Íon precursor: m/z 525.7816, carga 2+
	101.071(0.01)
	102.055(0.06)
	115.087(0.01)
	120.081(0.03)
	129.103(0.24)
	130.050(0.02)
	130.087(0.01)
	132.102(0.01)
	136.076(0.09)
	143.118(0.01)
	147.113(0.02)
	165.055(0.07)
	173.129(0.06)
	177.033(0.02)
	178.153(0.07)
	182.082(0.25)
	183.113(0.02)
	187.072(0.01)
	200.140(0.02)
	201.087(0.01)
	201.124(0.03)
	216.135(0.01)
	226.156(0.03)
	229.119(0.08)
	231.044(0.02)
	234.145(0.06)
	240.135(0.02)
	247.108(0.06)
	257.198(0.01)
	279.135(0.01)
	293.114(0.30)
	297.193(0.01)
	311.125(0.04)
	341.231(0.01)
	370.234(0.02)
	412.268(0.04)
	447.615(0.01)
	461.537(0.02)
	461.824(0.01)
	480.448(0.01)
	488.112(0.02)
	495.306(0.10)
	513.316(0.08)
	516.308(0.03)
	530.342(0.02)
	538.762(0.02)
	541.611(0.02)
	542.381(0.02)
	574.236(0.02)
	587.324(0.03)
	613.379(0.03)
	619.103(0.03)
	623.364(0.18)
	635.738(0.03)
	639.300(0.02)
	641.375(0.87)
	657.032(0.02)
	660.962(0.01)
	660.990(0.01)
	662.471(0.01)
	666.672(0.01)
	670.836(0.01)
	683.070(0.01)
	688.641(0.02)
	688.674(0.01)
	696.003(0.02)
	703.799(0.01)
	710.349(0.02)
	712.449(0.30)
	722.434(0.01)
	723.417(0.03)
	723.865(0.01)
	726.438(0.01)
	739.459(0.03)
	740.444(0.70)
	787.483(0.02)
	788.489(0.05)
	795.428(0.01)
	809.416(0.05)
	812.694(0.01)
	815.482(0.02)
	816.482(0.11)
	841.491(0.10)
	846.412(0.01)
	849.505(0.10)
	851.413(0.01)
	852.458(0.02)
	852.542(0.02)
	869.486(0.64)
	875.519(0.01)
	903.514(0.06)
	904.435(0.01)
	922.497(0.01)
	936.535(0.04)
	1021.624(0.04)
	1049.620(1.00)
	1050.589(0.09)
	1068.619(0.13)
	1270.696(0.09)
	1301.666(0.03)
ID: RLAATQVEY (confident)
Modified residues: none
Intensity explained: 54%
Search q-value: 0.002
Residues whose order the peaks leave open: R1-A3
Fragment matches:
- Imm-Q, 101.071
- Imm-E, 102.055
- Imm-Y, 136.076
- y1, 182.082
- int(VE-CO), 201.124
- int(VE), 229.119
- y2-H2O, 293.114
- y2, 311.125
- b3, 341.231
- b4, 412.268
- b5-H2O, 495.306
- b5, 513.316
- a6, 613.379
- b6-H2O, 623.364
- y5, 639.300
- b6, 641.375
- a7, 712.449
- b7-H2O, 722.434
- b7-NH3, 723.417
- b7, 740.444
- a8, 841.491
- b8-NH3, 852.458
- b8, 869.486

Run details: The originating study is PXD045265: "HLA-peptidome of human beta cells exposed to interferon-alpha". The sample originates from Homo sapiens. Experimental condition: strain: ECN90 beta-cell line; material: pancreatic beta cells; treatment: interferon-alpha; fraction: odd HPLC fractions pool. The peptides were analyzed without enzymatic digestion. Spectra from Q Exactive HF.